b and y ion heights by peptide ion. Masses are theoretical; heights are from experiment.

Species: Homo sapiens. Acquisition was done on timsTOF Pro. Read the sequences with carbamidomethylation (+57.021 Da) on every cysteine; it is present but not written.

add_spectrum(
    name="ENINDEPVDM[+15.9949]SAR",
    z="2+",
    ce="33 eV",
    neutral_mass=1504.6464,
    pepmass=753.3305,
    peakList={471.220: (47, "b4"), 480.223: (90, "y4"), 586.247: (68, "b5"), 595.250: (97, "y5"), 694.319: (43, "y6"), 715.289: (100, "b6"), 791.372: (52, "y7"), 911.411: (71, "b8"), 920.414: (11, "y8"), 1035.441: (43, "y9"), 1149.484: (41, "y10")}
)

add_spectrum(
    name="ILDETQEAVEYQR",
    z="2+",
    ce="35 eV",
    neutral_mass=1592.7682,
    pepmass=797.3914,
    peakList={303.178: (30, "y2"), 342.202: (52, "b3"), 466.241: (32, "y3"), 471.245: (18, "b4"), 572.293: (41, "b5"), 595.283: (100, "y4"), 694.352: (20, "y5"), 700.351: (42, "b6"), 765.389: (40, "y6"), 829.394: (19, "b7"), 894.432: (26, "y7"), 900.431: (30, "b8"), 999.499: (25, "b9"), 1022.490: (67, "y8"), 1123.538: (30, "y9"), 1128.542: (32, "b10"), 1252.580: (11, "y10"), 1367.607: (10, "y11")}
)

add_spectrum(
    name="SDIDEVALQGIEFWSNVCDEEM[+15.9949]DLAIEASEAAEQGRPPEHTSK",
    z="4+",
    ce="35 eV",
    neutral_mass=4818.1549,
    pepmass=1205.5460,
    peakList={560.220: (85, "b5"), 659.288: (100, "b6"), 730.325: (49, "b7"), 843.409: (76, "b8"), 912.430: (92, "y17²⁺"), 971.468: (94, "b9"), 1028.490: (39, "b10")}
)

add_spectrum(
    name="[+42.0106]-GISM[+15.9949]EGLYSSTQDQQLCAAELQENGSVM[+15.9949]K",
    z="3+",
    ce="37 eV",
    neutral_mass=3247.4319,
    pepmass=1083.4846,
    peakList={480.249: (58, "y4"), 847.398: (44, "y15²⁺"), 1083.466: (77, "b10"), 1083.494: (100, "y19²⁺")}
)

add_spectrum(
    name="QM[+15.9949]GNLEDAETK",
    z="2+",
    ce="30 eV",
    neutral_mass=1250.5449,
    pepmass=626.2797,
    peakList={276.101: (43, "b2"), 448.240: (100, "y4"), 563.267: (44, "y5"), 689.292: (34, "b6"), 692.310: (65, "y6"), 804.319: (55, "b7"), 805.394: (54, "y7"), 919.437: (72, "y8"), 976.458: (14, "y9")}
)

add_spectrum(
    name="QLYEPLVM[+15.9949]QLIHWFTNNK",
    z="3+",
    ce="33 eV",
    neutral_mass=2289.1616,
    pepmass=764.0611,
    peakList={405.201: (47, "y6²⁺"), 405.213: (100, "b3"), 623.315: (56, "y5"), 724.361: (49, "y11²⁺"), 878.964: (69, "y14²⁺"), 943.485: (39, "y15²⁺"), 1025.017: (6, "y16²⁺"), 1072.535: (81, "b17²⁺"), 1081.559: (61, "y17²⁺")}
)